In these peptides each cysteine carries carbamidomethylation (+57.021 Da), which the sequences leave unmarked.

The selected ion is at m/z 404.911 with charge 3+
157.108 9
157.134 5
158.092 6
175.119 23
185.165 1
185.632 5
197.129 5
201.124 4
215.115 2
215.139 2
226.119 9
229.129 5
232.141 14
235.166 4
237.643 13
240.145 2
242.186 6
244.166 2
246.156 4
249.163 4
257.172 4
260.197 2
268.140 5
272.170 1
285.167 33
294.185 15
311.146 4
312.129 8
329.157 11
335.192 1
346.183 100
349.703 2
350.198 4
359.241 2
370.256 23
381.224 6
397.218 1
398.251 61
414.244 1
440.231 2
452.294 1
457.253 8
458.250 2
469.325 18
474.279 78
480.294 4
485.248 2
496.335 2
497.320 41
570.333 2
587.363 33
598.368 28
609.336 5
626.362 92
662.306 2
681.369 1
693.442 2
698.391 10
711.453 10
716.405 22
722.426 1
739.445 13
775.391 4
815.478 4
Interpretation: RQLVELKNGR - 0.99
Intensity explained: 89%; Bond coverage: 8 of 9; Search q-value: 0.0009; Neutral mass: 1211.711 Da
Matched peaks:
y1-H2O	157.108
y1-NH3	158.092
y1	175.119
y2-NH3	215.115
y4-NH3^2	229.129
y2	232.141
y4^2	237.643
int(LK)	242.186
b4^2	249.163
a2	257.172
b2-NH3	268.140
b2	285.167
y5^2	294.185
y3-NH3	329.157
y3	346.183
y6-H2O^2	349.703
a3	370.256
b3-NH3	381.224
b3	398.251
y4-NH3	457.253
a4	469.325
y4	474.279
b4-NH3	480.294
b4	497.320
y5-NH3	570.333
y5	587.363
a5	598.368
b5-NH3	609.336
b5	626.362
y6-H2O	698.391
a6	711.453
y6	716.405
b6-NH3	722.426
b6	739.445
y7	815.478

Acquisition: The peptides come from proteins digested with trypsin. Data acquired on Q Exactive.